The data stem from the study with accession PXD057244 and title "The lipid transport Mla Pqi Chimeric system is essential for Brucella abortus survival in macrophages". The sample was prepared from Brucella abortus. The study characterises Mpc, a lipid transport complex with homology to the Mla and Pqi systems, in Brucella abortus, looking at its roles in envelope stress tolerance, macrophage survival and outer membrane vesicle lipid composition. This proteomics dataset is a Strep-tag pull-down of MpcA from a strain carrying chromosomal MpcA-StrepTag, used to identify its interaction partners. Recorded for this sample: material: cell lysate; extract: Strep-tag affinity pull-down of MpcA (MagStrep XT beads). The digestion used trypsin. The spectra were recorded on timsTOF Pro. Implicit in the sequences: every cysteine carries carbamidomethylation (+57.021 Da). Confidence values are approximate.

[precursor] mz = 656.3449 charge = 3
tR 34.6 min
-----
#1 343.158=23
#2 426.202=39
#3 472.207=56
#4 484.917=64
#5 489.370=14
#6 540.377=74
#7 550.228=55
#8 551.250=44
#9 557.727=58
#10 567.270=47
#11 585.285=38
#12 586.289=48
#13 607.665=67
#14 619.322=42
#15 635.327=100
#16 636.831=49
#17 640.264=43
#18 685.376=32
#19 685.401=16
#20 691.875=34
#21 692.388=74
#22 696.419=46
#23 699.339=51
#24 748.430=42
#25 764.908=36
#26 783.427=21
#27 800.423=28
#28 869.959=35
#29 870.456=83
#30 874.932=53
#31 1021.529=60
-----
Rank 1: EVDQILNQVQDGVERPK (90%)
Error: +0.5 ppm
Explained intensity: 28%
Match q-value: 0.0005
Observed mass: 1966.013 Da
Stretches of unproven order: E1-V2, D3-Q4, N7-Q10, G12-K17
Peak assignments: 685.401 (y6), 800.423 (y7), 635.327 (y11^2), 691.875 (y12^2), 869.959 (y15^2), 472.207 (b4), 585.285 (b5), 567.270 (b5-H2O), 1021.529 (b9-H2O)